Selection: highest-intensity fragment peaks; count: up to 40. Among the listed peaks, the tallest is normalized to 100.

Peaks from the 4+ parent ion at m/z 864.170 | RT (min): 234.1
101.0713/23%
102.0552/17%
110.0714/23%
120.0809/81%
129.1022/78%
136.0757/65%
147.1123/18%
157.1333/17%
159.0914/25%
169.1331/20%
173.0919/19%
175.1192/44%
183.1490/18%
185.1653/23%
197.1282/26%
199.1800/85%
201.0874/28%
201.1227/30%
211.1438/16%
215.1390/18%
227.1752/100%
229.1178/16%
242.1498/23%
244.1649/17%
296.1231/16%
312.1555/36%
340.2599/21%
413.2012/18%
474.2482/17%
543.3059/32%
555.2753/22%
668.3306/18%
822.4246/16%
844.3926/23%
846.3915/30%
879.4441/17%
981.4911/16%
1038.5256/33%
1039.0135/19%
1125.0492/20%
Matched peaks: {"175.1192": "y1 +R", "543.3059": "y10²⁺", "822.4246": "y15²⁺", "981.4911": "y19²⁺", "1038.5256": "y21²⁺ +GG", "844.3926": "y26³⁺", "668.3306": "b7", "242.1498": "internal-VAA", "413.2012": "internal-PSEV", "555.2753": "internal-PSEVAA", "102.0552": "immonium E", "120.0809": "immonium F", "159.0914": "immonium W"}
Peptide matches:
1) (ac)-AAPSEVAAIAPGEGDGGGGGFGSWLDGRLEALGVDR: 0.60
2) LSPEQEGQLMPRYEELAESVEEYVLDMLR: 0.15
3) other: 0.25
Measured neutral mass: 3452.651 Da

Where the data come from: Taxonomy: Homo sapiens. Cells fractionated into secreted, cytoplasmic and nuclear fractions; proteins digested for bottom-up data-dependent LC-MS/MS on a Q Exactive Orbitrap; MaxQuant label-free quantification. Sample conditions: material: primary fibroblasts; treatment: untreated control; extract: cytoplasmic fraction; method: LC-MS/MS data-dependent, Q Exactive, label-free. Cleaved with trypsin. Fragmentation type: HCD.